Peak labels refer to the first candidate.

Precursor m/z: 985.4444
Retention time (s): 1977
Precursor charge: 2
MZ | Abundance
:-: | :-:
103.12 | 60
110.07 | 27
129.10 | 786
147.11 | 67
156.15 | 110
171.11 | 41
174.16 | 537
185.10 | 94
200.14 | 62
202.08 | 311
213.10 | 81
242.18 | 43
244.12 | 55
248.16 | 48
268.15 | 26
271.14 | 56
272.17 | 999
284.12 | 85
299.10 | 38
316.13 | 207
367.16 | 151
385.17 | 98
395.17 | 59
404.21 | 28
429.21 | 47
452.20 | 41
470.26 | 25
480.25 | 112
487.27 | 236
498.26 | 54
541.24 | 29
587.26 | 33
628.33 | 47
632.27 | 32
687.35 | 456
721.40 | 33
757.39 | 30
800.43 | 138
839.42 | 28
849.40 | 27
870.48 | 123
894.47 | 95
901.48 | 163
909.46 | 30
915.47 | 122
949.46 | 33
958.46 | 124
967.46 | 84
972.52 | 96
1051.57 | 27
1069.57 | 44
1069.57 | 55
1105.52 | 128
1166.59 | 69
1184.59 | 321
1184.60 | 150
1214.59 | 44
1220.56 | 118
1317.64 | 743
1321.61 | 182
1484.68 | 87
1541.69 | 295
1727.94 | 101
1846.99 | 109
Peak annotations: {"y2 +PR": 272.17, "y5 +QLD": 628.33, "y6 +E": 757.39, "y8 +SN": 958.46, "y9 +F": 1105.52, "y10 +D": 1220.56, "y11 +T": 1321.61, "y12 +Y": 1484.68, "y13 +G": 1541.69, "b2 +SN": 202.08, "b3 +N": 316.13, "b4 +I": 429.21, "b3-NH3": 299.10, "b6-NH3": 632.27}
Proposed sequence: SNNIGYTDFSNEQLDPR
Estimated confidence: 99%
Molecular formula: C83H124N24O32
Intensity explained: 30%
Cleavages seen: 11 of 16
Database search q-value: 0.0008
Stretches of unproven order: S1-N2, S10-N11, Q13-D15, P16-R17

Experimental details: Protease used: trypsin.